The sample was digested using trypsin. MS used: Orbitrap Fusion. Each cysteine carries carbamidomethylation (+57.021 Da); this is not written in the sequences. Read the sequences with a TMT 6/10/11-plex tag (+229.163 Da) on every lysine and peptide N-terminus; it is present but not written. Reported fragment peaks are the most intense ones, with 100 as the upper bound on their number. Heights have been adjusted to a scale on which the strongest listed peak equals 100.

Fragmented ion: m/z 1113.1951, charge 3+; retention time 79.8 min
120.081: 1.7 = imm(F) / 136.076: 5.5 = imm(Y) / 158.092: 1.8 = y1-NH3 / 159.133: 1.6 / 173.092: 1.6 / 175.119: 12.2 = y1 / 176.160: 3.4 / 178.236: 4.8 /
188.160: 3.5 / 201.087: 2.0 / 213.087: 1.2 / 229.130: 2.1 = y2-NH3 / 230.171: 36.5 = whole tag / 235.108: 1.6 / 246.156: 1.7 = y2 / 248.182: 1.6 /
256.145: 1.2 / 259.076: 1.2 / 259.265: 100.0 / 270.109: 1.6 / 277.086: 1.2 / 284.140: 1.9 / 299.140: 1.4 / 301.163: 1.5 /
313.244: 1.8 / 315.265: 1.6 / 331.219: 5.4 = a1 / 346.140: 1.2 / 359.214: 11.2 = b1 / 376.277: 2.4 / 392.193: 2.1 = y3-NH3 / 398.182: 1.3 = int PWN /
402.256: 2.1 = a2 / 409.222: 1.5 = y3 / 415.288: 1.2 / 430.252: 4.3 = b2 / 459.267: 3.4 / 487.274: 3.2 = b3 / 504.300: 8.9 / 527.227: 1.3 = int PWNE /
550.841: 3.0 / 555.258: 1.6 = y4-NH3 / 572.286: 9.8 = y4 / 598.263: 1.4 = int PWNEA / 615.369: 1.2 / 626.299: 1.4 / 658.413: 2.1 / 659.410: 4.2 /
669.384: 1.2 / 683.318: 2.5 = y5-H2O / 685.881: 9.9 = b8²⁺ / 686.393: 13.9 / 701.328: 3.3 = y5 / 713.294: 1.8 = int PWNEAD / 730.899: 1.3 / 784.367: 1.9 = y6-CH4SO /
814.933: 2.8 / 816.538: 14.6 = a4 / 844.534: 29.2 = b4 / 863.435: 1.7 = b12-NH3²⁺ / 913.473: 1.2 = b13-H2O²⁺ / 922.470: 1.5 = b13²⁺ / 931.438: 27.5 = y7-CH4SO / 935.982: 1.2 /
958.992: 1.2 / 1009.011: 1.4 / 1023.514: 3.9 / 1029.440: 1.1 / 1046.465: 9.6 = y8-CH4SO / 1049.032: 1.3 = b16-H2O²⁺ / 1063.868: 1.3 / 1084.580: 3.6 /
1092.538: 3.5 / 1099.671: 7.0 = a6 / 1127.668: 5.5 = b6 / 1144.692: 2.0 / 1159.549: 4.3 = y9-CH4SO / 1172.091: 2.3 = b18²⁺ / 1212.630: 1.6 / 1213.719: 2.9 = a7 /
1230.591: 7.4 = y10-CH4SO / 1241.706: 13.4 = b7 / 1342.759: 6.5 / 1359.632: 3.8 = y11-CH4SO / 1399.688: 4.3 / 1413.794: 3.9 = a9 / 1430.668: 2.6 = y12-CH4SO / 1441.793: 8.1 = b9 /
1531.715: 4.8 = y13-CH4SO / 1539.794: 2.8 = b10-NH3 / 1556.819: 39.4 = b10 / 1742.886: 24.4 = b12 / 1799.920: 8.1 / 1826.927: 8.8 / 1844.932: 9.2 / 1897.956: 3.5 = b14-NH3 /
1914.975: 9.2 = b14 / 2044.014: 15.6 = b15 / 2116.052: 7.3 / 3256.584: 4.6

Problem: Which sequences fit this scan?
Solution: EAGKPWNEADADTAEAIDFM(+15.99)EYYAR
ID confidence: 99%